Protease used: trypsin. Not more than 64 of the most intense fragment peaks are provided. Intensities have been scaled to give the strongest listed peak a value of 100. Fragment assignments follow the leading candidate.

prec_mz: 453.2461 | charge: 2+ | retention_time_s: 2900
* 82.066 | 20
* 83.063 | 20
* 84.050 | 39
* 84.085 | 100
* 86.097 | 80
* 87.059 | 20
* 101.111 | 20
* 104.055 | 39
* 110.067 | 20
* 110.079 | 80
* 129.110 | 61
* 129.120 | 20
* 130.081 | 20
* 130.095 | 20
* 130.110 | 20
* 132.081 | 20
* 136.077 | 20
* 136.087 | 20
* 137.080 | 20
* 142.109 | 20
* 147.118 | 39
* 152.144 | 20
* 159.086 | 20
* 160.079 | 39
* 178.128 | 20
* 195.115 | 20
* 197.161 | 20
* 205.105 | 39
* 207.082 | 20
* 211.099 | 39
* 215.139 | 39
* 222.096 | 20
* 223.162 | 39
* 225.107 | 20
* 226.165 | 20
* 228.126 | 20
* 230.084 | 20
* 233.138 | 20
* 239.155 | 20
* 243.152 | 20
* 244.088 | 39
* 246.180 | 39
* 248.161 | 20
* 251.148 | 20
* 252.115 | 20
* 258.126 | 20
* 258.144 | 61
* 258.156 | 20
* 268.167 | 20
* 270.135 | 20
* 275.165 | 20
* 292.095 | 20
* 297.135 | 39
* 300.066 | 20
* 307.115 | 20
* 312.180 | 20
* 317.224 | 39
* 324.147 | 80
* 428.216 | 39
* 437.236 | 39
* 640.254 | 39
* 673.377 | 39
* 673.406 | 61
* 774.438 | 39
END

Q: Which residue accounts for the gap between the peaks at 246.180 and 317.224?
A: Gap 71.044: alanine (A), residue mass 71.037.

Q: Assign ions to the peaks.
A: y1 at 147.118 | y2 at 246.180 | y3 at 317.224 | y6 at 673.377 | y7 at 774.438 | a2 at 205.105 | imm L/I at 86.097 | imm M at 104.055

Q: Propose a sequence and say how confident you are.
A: MTLNEAVK [near certain]

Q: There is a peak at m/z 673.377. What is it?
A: Identity of m/z 673.377: y6 - the last 6 residues (LNEAVK), charge 1+.

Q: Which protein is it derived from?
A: Ferrous iron transporter FeoA-like domain-containing protein (AM496_04435, A0ABD4B5L1, Helicobacter pylori), residues 1 to 8 (not unique: other genes encoding it, 2).

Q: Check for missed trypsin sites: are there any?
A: The peptide contains none.